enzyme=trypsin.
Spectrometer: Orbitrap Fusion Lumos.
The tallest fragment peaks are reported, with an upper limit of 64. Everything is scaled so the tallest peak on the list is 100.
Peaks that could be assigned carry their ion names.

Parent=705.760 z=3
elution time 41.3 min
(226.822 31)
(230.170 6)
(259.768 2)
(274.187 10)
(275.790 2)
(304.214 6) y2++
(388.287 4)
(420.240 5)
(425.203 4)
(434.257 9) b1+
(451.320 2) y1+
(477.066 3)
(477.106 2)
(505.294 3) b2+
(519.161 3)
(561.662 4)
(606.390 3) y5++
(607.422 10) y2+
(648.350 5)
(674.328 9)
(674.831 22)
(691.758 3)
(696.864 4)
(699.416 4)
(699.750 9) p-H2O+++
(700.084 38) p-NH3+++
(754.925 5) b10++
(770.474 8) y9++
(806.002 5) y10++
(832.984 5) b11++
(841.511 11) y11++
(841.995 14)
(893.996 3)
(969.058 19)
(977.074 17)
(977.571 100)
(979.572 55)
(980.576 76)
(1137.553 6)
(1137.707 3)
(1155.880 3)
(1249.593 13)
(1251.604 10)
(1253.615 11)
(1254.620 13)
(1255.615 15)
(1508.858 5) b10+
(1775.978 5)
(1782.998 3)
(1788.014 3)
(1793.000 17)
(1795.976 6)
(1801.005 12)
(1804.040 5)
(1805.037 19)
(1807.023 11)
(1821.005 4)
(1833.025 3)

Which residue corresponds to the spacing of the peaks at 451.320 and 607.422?
The separation is 156.102, consistent with arginine (R) at residue mass 156.101.

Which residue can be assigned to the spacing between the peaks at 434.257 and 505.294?
Gap of 71.037 observed, consistent with residue mass 71.037 for alanine (A).

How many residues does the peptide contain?
Number of residues: 12.

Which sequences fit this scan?
[TMTpro]-EAAGSALK[TMTpro]GDRK[TMTpro] (0.99)